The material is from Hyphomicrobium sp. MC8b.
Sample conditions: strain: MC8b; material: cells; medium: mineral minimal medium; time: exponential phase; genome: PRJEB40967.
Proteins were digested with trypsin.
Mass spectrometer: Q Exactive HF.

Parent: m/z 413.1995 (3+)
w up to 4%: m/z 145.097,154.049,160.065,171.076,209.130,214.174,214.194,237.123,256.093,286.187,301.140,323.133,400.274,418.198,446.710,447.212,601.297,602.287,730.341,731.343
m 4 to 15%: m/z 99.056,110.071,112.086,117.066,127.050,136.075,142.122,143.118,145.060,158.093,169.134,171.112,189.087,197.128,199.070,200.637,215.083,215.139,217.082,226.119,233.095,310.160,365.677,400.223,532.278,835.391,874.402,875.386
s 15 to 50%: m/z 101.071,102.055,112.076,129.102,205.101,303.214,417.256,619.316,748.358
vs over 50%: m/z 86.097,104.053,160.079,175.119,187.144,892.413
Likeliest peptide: MTIGSESDNKR - 99%
Explained intensity: 74%
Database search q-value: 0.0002
Stretches of unproven order: M1-T2
Ion assignments: y1 175.12, y2 303.21, y3 417.26, y3++ 209.13, y4 532.28, y5 619.32, y5++ 310.16, y6 748.36, y7 835.39, y7++ 418.20, y8 892.41, y8++ 446.71, b2 233.10, y1-NH3 158.09, y2-NH3 286.19, y5-NH3 602.29, y6-H2O 730.34, y6-H2O++ 365.68, y8-H2O 874.40, y8-NH3 875.39, b2-H2O 215.08, a2 205.10, int(GS-CO) 117.07, int(GS-H2O) 127.05, int(IG-CO) 143.12, int(GS) 145.06, int(IG) 171.11, int(TI-CO) 187.14, int(SE-CO) 189.09, int(TI-H2O) 197.13, int(SE-H2O) 199.07, int(TI) 215.14, int(SE) 217.08, imm L/I 86.10, imm E 102.06, imm M 104.05, imm R-NH3 112.09, y8++ isotope 447.21